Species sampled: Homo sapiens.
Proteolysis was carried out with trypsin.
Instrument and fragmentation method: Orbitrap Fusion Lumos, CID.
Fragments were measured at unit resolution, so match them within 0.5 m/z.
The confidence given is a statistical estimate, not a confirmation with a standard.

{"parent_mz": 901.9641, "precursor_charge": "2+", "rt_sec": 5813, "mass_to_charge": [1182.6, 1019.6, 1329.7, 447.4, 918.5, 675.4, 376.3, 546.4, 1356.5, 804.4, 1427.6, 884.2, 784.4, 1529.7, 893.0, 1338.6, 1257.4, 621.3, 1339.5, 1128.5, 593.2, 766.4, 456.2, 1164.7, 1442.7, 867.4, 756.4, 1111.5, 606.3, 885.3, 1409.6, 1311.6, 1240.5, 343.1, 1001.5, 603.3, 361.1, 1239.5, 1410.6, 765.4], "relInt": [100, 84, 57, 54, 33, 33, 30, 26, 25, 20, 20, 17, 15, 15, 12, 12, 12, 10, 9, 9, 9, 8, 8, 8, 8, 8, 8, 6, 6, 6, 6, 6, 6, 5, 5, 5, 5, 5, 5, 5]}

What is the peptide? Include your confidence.
LC(+57.02)SLFYTNEEVAK(+229.16)
Posterior probability: 99%

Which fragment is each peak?
343.1  b3-18
361.1  b3
376.3  y1
447.4  y2
456.2  b4-18
546.4  y3
593.2  a5
603.3  b5-18
621.3  b5
675.4  y4
765.4  y11^2+
766.4  b6-18
784.4  b6
804.4  y5
867.4  b7-18
893.0  prec-18^2+
918.5  y6
1001.5  y7-18
1019.6  y7
1111.5  b9-17
1128.5  b9
1164.7  y8-18
1182.6  y8
1239.5  b10-18
1240.5  b10-17
1257.4  b10
1311.6  y9-18
1329.7  y9
1338.6  b11-18
1339.5  b11-18 isotope
1356.5  b11
1409.6  b12-18
1427.6  b12
1442.7  y10
1529.7  y11

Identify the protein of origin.
Matrin-3 (MATR3, P43243), residues 805 to 817.